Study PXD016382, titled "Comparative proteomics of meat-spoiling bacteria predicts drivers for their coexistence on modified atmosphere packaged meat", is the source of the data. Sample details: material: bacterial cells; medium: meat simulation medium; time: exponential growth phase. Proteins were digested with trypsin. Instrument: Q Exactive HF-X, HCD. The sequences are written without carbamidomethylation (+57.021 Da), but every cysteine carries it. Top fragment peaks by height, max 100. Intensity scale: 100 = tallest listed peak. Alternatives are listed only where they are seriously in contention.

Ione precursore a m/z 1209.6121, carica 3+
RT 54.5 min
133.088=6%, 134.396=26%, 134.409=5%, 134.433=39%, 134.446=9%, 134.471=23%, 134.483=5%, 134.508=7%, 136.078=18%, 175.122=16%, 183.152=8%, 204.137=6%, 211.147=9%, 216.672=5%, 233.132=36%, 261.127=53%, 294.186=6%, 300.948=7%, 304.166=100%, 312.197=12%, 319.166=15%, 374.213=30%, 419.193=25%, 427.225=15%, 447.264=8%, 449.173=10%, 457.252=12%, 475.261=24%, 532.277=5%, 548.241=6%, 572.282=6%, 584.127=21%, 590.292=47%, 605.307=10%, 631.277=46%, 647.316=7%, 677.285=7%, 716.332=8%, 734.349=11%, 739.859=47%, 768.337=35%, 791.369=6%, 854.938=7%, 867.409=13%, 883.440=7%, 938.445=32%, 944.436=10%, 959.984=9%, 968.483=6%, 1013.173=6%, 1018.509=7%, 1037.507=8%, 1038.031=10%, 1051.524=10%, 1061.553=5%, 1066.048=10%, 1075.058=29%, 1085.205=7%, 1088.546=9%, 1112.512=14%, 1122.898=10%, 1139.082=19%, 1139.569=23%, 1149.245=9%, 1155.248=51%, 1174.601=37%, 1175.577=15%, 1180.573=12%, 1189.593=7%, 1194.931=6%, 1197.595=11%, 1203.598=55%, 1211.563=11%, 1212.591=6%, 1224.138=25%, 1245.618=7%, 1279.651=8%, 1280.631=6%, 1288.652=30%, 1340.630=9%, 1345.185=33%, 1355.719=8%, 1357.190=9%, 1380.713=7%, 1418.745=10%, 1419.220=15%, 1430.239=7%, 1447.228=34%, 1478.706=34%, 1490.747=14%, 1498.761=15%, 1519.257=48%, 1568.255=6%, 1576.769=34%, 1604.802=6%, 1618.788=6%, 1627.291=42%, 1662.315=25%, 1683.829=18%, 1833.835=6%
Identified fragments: 136.078 = Y immonium, 175.122 = y(1), 183.152 = internal-PL-CO, 211.147 = internal-PL, 233.132 = a(2), 261.127 = b(2), 294.186 = internal-PLT-H2O, 304.166 = y(2), 312.197 = internal-PLT, 374.213 = b(3), 419.193 = y(3), 427.225 = internal-PLTD, 447.264 = a(4), 457.252 = b(4)-H2O, 475.261 = b(4), 572.282 = b(5)-H2O, 590.292 = b(5), 605.307 = y(11)(2+), 631.277 = y(5), 647.316 = b(6), 716.332 = b(7)-H2O, 734.349 = b(7), 739.859 = y(14)(2+), 768.337 = y(6), 791.369 = b(8), 854.938 = b(16)(2+), 867.409 = y(7), 938.445 = y(8), 959.984 = y(18)(2+), 1018.509 = b(19)(2+), 1037.507 = y(9), 1038.031 = y(19)(2+), 1051.524 = b(10), 1066.048 = b(20)-H2O(2+), 1075.058 = b(20)(2+), 1085.205 = y(31)(3+), 1088.546 = y(20)(2+), 1122.898 = y(32)(3+), 1139.082 = y(21)(2+), 1155.248 = y(33)(3+), 1174.601 = y(22)(2+), 1180.573 = b(11), 1203.598 = parent-H2O(3+), 1224.138 = y(23)(2+), 1279.651 = y(24)-H2O(2+), 1288.652 = y(24)(2+), 1345.185 = b(26)(2+), 1380.713 = b(27)(2+), 1418.745 = y(26)(2+), 1430.239 = b(28)(2+), 1447.228 = y(27)(2+), 1478.706 = y(14), 1490.747 = y(28)(2+), 1498.761 = b(29)(2+), 1519.257 = y(29)(2+), 1568.255 = y(30)-NH3(2+), 1576.769 = y(30)(2+), 1604.802 = b(31)(2+), 1618.788 = y(31)-NH3(2+), 1627.291 = y(31)(2+), 1662.315 = b(32)(2+), 1683.829 = y(32)(2+)
ID: YPLTDGSGFLEVATTRPETIPGDTAVAVHPDDER
Confidence: 98%
Monoisotopic mass: 3625.7536 Da; Error: +16.8 ppm; Explained intensity: 77%; Taxon: Brochothrix thermosphacta; Neutral mass: 3625.814 Da; Order not fixed by the main ion series: F9-L10, P17-T19, P21-D23, T24-A25, P30-D31